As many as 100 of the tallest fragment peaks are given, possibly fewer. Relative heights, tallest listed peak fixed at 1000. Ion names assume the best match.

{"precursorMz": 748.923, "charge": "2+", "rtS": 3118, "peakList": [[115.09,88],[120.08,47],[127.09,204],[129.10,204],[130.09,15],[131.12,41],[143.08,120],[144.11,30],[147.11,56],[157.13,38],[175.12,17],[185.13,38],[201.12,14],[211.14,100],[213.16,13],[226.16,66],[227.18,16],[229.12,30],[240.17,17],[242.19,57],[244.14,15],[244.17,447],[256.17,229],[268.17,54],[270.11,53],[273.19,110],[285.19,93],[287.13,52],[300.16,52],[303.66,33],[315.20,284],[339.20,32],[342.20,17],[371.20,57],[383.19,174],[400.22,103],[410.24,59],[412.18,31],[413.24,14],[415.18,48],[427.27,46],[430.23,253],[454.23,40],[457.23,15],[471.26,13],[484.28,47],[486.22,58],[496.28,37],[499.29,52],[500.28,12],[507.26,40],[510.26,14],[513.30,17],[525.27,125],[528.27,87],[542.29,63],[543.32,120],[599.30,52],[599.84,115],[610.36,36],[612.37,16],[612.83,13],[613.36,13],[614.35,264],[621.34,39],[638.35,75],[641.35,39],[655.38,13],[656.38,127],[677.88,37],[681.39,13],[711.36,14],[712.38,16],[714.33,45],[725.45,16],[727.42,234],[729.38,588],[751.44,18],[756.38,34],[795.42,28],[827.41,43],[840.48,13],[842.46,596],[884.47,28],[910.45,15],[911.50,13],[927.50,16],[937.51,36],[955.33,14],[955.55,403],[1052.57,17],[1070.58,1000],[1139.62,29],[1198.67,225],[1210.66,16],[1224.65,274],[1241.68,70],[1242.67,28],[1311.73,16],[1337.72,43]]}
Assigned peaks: 147.11 y1, 244.17 y2, 315.20 y3, 430.23 y4, 543.32 y5, 614.35 y6, 729.38 y7, 842.46 y8, 955.55 y9, 1070.58 y10, 1241.68 y11, 621.34 y11++, 677.88 y12++, 143.08 b2, 256.17 b3, 427.27 b4, 542.29 b5, 655.38 b6, 129.10 y1-H2O, 130.09 y1-NH3, 226.16 y2-H2O, 711.36 y7-H2O, 1052.57 y10-H2O, 1224.65 y11-NH3, 612.83 y11-NH3++, 1337.72 y12-NH3, 410.24 b4-NH3, 525.27 b5-NH3, 638.35 b6-NH3, 751.44 b7-NH3, 937.51 b9-NH3, 115.09 a2, 157.13 internal AI-CO, 185.13 internal AI, 201.12 internal DL-CO, 227.18 internal LL, 229.12 internal DL, 285.19 internal IK[Carbamyl], 287.13 internal K[Carbamyl]D, 300.16 internal LDA, 342.20 internal DLL, 371.20 internal AIDA, 400.22 internal IK[Carbamyl]D, 413.24 internal LLDA, 415.18 internal DAID, 457.23 internal DLLD, 471.26 internal AIK[Carbamyl]D, 513.30 internal IK[Carbamyl]DL
Candidate: AAIK[Carbamyl]DLLDAIDAPK, probability 90%
Modified residues: carbamylation on K4; Formula: C66H113N17O22; Calculated mass: 1495.8246 Da; Share of listed intensity explained: 70%; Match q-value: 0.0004; Measured neutral mass: 1495.831 Da

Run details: Sample source (organism): Burkholderia sp. H5.7(2011). Two Burkholderia strains isolated from uranium-contaminated soil were grown in microcosms with or without uranyl nitrate to study how they cope with uranium stress. Cell proteomes from treated and untreated cultures at day 1, the time of maximum uranium depletion, were compared by label-free shotgun proteomics alongside genome sequencing. Cell pellets lysed in SDS buffer with freeze-thaw and bead beating; SDS-PAGE lanes cut into four sections, in-gel trypsin digestion; nanoLC C18 60 min gradient, Q Exactive HF data-dependent MS/MS; three technical replicates. Recorded for this sample: strain: SRS-46; genome: SAMN08567954; material: cells; treatment: untreated (no uranium); dose: 0 µM uranium; time: 1 day; medium: 4 M medium with 0.04% yeast extract. Proteolytic enzyme: trypsin.